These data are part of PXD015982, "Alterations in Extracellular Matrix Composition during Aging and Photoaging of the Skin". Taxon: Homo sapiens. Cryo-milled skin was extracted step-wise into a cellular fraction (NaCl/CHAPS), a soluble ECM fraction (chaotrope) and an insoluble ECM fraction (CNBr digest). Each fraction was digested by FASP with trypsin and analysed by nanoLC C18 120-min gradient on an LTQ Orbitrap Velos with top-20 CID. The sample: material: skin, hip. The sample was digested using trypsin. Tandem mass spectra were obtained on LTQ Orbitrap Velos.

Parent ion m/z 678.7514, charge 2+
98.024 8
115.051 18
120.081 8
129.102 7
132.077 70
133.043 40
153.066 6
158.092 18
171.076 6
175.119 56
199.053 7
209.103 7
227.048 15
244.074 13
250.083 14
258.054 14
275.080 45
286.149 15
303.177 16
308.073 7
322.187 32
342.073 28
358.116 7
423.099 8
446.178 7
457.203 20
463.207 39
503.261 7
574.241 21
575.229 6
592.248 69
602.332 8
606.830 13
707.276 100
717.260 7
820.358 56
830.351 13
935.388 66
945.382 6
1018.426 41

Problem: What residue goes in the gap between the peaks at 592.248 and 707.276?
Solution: Gap: 115.028 | Match: aspartate (D) | Residue mass: 115.027

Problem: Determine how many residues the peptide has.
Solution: Its length is 10 residues.

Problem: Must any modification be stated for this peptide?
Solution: Yes. To report: carbamidomethylation on C2, oxidation on M3 and carbamidomethylation on C8.

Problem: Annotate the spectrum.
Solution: 175.12 (y(1) +R); 303.18 (y(2) +Q); 463.21 (y(3) +C(cam)); 592.25 (y(4) +E); 707.28 (y(5) +D); 820.36 (y(6) +I); 935.39 (y(7) +D); 275.08 (b(2) +NC(cam)); 158.09 (y(1)-NH3); 286.15 (y(2)-NH3); 446.18 (y(3)-NH3); 574.24 (y(4)-H2O); 1018.43 (y(8)-CH4SO); 258.05 (b(2)-NH3); 358.12 (b(3)-CH4SO); 308.07 (internal C(cam)M(ox)); 423.10 (internal C(cam)M(ox)D); 133.04 (imm(C(cam)))

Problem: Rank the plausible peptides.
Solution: NC(cam)M(ox)DIDEC(cam)QR
Probability: 0.99
Also possible: none close

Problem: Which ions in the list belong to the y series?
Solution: y1, y2, y3, y4, y5, y6 and y7.

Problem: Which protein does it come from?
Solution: Fibrillin-1 (FBN1, P35555), residues 1110 to 1119.

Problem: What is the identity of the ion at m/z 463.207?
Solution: That's y(3) at m/z 463.207, in other words the last 3 residues (CQR), charge 1+.

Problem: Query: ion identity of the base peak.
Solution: Identity of m/z 707.276: y(5) - the last 5 residues (DECQR), charge 1+.